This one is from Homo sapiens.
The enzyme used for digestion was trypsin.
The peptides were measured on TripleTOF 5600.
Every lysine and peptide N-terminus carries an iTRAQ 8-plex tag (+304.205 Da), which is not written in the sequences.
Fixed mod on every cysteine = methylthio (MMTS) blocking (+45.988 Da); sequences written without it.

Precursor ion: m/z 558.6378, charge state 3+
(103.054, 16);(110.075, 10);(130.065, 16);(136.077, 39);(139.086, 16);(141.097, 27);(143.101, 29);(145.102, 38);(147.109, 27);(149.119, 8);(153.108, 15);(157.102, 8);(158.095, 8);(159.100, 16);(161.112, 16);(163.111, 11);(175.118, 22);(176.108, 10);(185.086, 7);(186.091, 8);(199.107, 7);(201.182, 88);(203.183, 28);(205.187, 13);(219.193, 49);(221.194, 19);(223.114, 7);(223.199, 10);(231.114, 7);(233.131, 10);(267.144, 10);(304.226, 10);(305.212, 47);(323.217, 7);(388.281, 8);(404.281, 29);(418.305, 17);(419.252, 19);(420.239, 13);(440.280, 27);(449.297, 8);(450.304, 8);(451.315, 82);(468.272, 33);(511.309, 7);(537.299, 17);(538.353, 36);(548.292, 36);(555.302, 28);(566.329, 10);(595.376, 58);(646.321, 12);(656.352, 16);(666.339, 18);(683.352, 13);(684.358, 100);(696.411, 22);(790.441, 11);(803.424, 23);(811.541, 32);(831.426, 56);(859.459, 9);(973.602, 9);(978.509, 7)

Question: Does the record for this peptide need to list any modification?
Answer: No reportable modification.

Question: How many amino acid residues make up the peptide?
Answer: 9 residues in total.

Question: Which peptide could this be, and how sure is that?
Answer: YSEFFTGSK
Match confidence: secure, 99%

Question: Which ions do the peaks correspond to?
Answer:
* 451.315 = y1
* 538.353 = y2
* 595.376 = y3
* 696.411 = y4
* 468.272 = b1
* 555.302 = b2
* 684.358 = b3
* 831.426 = b4
* 537.299 = b2-H2O
* 666.339 = b3-H2O
* 440.280 = a1
* 656.352 = a3
* 803.424 = a4
* 136.077 = imm Y
* 305.212 = whole tag

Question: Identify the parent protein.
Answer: 45 kDa calcium-binding protein (SDF4, Q9BRK5), residues 342 to 350.

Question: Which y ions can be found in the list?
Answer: y1, y2, y3 and y4.

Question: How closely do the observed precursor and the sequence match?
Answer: The calculated m/z comes out at 558.6380, for an error of -0.4 ppm.

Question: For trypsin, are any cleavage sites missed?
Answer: Zero.